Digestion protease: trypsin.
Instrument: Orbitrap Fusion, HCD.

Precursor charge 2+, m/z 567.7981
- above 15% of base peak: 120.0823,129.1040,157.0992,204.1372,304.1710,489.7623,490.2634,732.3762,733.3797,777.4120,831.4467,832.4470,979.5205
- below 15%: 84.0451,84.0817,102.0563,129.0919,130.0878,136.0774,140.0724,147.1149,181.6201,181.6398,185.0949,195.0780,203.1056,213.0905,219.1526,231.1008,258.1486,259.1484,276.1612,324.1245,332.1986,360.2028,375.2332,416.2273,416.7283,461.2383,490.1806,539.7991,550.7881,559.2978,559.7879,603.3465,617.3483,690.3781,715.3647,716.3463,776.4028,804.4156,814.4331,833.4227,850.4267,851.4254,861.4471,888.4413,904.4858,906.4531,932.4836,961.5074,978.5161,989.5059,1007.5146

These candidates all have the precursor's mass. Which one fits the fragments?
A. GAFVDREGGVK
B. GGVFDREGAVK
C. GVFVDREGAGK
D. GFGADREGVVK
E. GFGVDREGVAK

Option C, GVFVDREGAGK. Matched b and y ions by option: 1 for A, 2 for B, 12 for C, 1 for D and 1 for E.

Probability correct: 0.99
Peaks accounted for: 84.0451 E-H2O immonium; 84.0817 K-NH3 immonium; 102.0563 E immonium; 120.0823 F immonium; 129.1040 a2+; 130.0878 y1-NH3+; 147.1149 y1+; 157.0992 b2+; 204.1372 y2+; 258.1486 y3-NH3+; 304.1710 b3+; 332.1986 y4+; 416.2273 y8++; 461.2383 y5+; 489.7623 y9++; 559.2978 parent-NH3++; 617.3483 y6+; 732.3762 y7+; 831.4467 y8+; 978.5161 y9+